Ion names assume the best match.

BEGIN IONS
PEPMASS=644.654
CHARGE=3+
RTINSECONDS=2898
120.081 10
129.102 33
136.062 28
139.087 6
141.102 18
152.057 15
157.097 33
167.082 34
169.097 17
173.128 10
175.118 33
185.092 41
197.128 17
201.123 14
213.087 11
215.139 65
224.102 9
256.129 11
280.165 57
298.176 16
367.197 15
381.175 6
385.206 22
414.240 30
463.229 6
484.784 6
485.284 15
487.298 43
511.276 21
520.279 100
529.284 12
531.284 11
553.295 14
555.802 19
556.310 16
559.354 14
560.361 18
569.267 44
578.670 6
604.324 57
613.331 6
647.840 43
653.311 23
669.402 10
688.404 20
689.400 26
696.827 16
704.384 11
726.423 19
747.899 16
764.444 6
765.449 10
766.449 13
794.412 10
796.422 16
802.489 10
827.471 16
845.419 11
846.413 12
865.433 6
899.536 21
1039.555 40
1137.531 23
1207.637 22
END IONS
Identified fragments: 141.102 = PA-28 internal; 157.097 = PS-28 internal; 167.082 = PS-18 internal; 169.097 = PA internal; 173.128 = SL-28 internal; 175.118 = y1; 185.092 = PS internal; 201.123 = SL internal; 213.087 = PD internal; 215.139 = a2; 256.129 = SPA internal; 280.165 = LPS-18 internal; 298.176 = LPS internal; 381.175 = PAPD internal; 385.206 = PSLS internal; 414.240 = y8-98(2+); 463.229 = y8(2+); 487.298 = y4; 520.279 = y10-98(2+); 553.295 = PSLSPA internal; 555.802 = y11-98(2+); 569.267 = y10(2+); 604.324 = y12-98(2+); 647.840 = y13-98(2+); 653.311 = y12(2+); 669.402 = y6-98; 696.827 = y13(2+); 704.384 = y14-98(2+); 726.423 = y7-98; 747.899 = y15-98(2+); 796.422 = y16-98(2+); 827.471 = y8-98; 845.419 = y16(2+); 1039.555 = y10-98; 1137.531 = y10; 1207.637 = y12-98
Peptide: ELPSLSPAPDTGLS(ph)PSKR
ID confidence: very high
Competing matches: none in contention
Modifications: phosphorylation on S14
Calculated monoisotopic mass: 1930.9401 Da
Intensity explained: 71%
Bond coverage: 7 of 17
Precursor neutral mass: 1930.940 Da

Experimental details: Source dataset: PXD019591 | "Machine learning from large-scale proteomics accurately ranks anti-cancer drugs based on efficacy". The sample analysed here came from Homo sapiens. The sample: material: cancer cell line. Protease used: trypsin. Fragmentation was carried out by HCD, with Q Exactive Plus as the instrument.